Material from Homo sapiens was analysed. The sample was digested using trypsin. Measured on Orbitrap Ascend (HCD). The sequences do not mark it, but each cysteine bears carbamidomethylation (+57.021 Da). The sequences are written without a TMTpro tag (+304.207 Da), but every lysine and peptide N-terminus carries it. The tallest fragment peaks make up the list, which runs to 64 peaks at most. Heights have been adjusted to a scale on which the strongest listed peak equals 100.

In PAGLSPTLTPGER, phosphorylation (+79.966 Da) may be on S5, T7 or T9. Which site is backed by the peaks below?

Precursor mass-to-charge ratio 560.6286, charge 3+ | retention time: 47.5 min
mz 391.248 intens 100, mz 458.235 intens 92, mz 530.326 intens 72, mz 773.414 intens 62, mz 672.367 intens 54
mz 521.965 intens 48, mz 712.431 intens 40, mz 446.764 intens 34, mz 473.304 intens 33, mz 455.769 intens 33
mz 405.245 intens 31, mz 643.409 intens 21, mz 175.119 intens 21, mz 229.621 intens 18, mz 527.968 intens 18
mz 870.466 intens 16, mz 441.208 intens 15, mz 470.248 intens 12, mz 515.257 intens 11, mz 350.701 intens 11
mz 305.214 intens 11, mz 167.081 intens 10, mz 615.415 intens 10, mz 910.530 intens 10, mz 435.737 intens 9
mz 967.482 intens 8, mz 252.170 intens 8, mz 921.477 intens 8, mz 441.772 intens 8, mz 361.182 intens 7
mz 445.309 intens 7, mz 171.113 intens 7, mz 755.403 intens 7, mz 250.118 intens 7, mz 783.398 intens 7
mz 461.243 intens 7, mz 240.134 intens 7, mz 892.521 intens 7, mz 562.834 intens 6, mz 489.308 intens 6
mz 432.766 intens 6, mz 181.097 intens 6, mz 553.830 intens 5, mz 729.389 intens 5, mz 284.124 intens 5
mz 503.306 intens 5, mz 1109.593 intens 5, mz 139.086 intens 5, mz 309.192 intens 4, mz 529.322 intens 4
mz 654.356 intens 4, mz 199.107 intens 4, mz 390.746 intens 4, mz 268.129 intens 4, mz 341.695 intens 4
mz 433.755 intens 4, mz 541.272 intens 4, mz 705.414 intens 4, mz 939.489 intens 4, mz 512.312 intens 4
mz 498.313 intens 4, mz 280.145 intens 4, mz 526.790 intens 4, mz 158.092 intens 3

With the modification on S5 there is a fit to y8++ at 435.737, y7 at 773.414 and y8 at 870.466; with it on T7 there is not. There is a fit between y6 at 672.367, y7 at 773.414 and y8 at 870.466 and S5, and none between y6 at 672.367, y7 at 773.414 and y8 at 870.466 and T9. The modification lies on S5, hence PAGLS(ph)PTLTPGER.

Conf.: almost certain
Assigned peaks: {"y1": 175.119, "y3": 361.182, "y3++": 181.097, "y4": 458.235, "y4++": 229.621, "y5++": 280.145, "y6": 672.367, "y7": 773.414, "y8": 870.466, "y8++": 435.737, "b2": 473.304, "b3": 530.326, "b4": 643.409, "y1-NH3": 158.092, "y4-NH3": 441.208, "y5-H2O": 541.272, "y6-H2O": 654.356, "y7-H2O": 755.403, "y9-H3PO4": 939.489, "y9-H3PO4++": 470.248, "y10-H3PO4++": 526.790, "y11-H3PO4": 1109.593, "b3-H2O": 512.312, "b5-H3PO4": 712.431, "b7-H3PO4": 910.530, "a2": 445.309, "a4": 615.415, "precursor-H3PO4+++": 527.968, "int(GL)": 171.113, "int(PT)": 199.107, "int(PGE)": 284.124, "whole tag": 305.214}